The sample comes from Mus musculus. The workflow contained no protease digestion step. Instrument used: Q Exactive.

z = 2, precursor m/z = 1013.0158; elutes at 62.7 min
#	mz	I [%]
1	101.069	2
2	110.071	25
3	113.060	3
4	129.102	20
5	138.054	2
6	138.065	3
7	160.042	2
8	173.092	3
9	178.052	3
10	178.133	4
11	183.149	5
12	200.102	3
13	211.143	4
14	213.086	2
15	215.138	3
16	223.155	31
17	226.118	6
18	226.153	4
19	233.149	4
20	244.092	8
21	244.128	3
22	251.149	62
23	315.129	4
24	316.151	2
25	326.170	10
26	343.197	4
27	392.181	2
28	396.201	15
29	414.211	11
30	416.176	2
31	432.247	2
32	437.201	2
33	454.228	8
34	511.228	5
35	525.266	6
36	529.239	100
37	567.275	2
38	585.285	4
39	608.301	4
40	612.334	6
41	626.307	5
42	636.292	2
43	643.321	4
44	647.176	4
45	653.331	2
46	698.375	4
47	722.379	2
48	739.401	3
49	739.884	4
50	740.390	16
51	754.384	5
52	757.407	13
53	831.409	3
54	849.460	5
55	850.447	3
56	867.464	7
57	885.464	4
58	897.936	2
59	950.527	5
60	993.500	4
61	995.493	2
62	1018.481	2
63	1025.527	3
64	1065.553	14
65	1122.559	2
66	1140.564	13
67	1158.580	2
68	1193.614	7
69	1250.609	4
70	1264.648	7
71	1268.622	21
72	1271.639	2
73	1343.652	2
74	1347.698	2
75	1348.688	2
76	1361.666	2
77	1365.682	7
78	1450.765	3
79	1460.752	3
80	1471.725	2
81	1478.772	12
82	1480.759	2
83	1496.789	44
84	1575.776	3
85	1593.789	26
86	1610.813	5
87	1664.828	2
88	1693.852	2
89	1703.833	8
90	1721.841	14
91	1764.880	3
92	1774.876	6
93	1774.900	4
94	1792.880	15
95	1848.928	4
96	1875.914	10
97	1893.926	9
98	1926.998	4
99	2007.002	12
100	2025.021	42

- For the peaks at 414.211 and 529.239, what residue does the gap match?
  The gap amounts to 115.028; the matching residue is aspartate (D) at residue mass 115.027.

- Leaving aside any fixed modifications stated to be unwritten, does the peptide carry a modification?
  Negative.

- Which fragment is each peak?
  - 233.149: y2 +TI
- 432.247: y4 +QA
- 757.407: y7 +PLD
- 885.464: y8 +Q
- 1271.639: y12
- 1496.789: y14 +PK
- 1774.876: y16 +YD
- 251.149: b2 +HL
- 414.211: b3 +Y
- 529.239: b4 +D
- 754.384: b6 +PK
- 867.464: b7 +L
- 1140.564: b10 +GTD
- 1268.622: b11 +Q
- 1365.682: b12 +P
- 739.884: b13^2 +L
- 1593.789: b14 +D
- 1721.841: b15 +Q
- 1792.880: b16 +A
- 1893.926: b17 +T
- 215.138: y2-H2O
- 739.401: y7-H2O
- 396.201: b3-H2O
- 511.228: b4-H2O
- 849.460: b7-H2O
- 850.447: b7-NH3
- 1122.559: b10-H2O
- 1250.609: b11-H2O
- 626.307: b11-NH3^2
- 1460.752: b13-H2O
- 1575.776: b14-H2O
- 1703.833: b15-H2O
- 1875.914: b17-H2O
- 223.155: a2
- 1693.852: a15
- 1764.880: a16
- 2025.021: precursor
- 173.092: AT internal
- 183.149: PL-CO internal
- 200.102: QA internal
- 211.143: PL internal
- 213.086: DP internal
- 226.118: QP internal
- 226.153: PK internal
- 244.092: DQ internal
- 315.129: DQA internal
- 326.170: PLD internal
- 392.181: LYD internal
- 416.176: DQAT internal
- 454.228: DQPL internal
- 525.266: PLDQA internal
- 612.334: PKLGTD internal
- 110.071: Imm-H

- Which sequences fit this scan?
  HLYDPKLGTDQPLDQATI
Chance of being right: 99%

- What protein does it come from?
  Calponin-1 (Cnn1, Q08091), residues 187 to 204.